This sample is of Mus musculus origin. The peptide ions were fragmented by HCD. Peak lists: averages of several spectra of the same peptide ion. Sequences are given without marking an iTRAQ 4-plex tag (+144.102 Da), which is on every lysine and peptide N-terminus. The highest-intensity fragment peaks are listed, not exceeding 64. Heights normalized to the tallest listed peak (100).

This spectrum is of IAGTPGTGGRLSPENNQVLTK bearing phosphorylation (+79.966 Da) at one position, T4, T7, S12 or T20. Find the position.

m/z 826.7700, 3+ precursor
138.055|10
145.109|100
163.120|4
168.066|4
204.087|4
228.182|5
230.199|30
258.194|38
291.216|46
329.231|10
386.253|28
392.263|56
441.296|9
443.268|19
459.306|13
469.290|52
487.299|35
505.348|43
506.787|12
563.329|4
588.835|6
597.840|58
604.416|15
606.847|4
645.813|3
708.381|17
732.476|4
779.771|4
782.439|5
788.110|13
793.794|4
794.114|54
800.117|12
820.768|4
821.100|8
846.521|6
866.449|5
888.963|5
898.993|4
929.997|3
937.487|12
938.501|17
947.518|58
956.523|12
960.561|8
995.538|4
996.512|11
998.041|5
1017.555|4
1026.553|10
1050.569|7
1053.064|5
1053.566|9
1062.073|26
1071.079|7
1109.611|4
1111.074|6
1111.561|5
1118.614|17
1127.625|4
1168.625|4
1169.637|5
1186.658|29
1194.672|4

The modification sits at S12, so the peptide is IAGTPGTGGRLS[+79.9663]PENNQVLTK. Judged by b10²⁺ at 506.787 and b11²⁺ at 563.329, the fit is to S12 and not to T7. With the modification on S12 there is a fit to b4 at 487.299, b10²⁺ at 506.787 and y17²⁺ at 996.512; with it on T4 there is not. It is S12, and not T20, that fits y2 at 392.263, y3 at 505.348 and y9 at 1186.658.

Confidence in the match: very high, 99%
Interpreted peaks:
mz,ion
145.11,whole tag
947.52,y17-H3PO4²⁺
597.84,b12-H3PO4²⁺
392.26,y2
794.11,precursor-H3PO4³⁺
469.29,b4-H2O
291.22,y1
505.35,y3
258.19,b1
487.30,b4
230.20,a1
1186.66,y9
386.25,b3
1062.07,y20-H3PO4²⁺
938.50,b18-H3PO4²⁺
604.42,y4
459.31,a4
506.79,b10²⁺
996.51,y17²⁺
1026.55,y19-H3PO4²⁺
329.23,b2
960.56,y7
821.10,precursor-NH3³⁺
846.52,y6
888.96,b17-H3PO4²⁺
998.04,y18-H3PO4²⁺
1169.64,y9-NH3
732.48,y5
898.99,y16-H3PO4²⁺
820.77,precursor-H2O³⁺
563.33,b11²⁺
995.54,b10-NH3
1194.67,b12-H3PO4